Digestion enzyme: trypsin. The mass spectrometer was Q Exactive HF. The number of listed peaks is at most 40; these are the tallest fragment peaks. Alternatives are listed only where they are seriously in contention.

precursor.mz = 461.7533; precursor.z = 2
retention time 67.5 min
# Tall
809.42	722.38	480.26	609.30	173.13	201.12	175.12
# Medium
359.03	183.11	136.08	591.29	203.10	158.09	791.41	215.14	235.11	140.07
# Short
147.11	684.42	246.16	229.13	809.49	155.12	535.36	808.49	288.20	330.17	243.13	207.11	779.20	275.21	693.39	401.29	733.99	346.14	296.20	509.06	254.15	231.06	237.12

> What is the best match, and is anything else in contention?
ISLESFAR
Certainty: high

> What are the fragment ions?
158.09 [y1-NH3], 173.13 [a2], 175.12 [y1], 183.11 [b2-H2O], 201.12 [b2], 207.11 [internal SF-CO], 215.14 [internal LE-CO], 229.13 [y2-NH3], 235.11 [internal SF], 243.13 [internal LE], 246.16 [y2], 296.20 [b3-H2O], 330.17 [internal SLE], 480.26 [y4], 591.29 [y5-H2O], 609.30 [y5], 722.38 [y6], 791.41 [y7-H2O], 809.42 [y7]

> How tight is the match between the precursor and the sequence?
Calculated m/z 461.7533 implies an error of +0.1 ppm.

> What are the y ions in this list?
y1, y2, y4, y5, y6 and y7.

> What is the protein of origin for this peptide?
Protein TRIGALACTOSYLDIACYLGLYCEROL 4, chloroplastic (KK1_015393, A0A151SYR4), residues 409 to 416.

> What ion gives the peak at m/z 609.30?
The ion y5 gives the peak at m/z 609.30; it corresponds to the last 5 residues (ESFAR), charge 1+.